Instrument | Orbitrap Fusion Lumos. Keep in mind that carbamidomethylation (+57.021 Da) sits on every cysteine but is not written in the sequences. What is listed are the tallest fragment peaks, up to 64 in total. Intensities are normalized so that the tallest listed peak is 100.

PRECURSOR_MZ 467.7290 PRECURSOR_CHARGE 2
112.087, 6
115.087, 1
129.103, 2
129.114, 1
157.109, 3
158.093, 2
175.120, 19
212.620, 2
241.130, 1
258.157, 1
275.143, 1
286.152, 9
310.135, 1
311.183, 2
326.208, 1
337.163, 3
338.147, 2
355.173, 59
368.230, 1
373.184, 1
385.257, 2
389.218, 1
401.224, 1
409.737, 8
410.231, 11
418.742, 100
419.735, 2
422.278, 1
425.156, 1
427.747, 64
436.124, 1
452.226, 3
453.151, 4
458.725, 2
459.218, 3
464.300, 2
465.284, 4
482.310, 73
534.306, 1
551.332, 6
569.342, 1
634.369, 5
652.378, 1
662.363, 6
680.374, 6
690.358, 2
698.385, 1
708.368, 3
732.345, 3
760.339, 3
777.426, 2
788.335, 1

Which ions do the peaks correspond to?
175.120 y1 +R
385.257 y3 +PL
482.310 y4 +P
286.152 b2 +RE
453.151 b3 +S[+79.9663]
760.339 b6 +PPL
157.109 y1-18
158.093 y1-17
368.230 y3-17
464.300 y4-18
465.284 y4-17
551.332 y5-98
680.374 y6-98
355.173 b3-98
436.124 b3-17
452.226 b4-98
275.143 b5-98^2+
662.363 b6-98
129.114 a1
258.157 a2
425.156 a3
732.345 a6
418.742 precursor-98^2+
458.725 precursor-18^2+
459.218 precursor-17^2+
112.087 R-17 immonium

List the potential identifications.
RES[+79.9663]PPLR
Match confidence: 0.99
Runners-up: none in contention

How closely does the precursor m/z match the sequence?
The error is +0.1 ppm, given a calculated m/z of 467.7289.

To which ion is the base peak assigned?
m/z 418.742 represents precursor-98^2+, namely the whole peptide after loss of phosphoric acid.

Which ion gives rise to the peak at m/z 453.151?
mz=453.151; ion=b3; description=the first 3 residues (RES), charge 1+

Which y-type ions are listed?
y1, y3 and y4.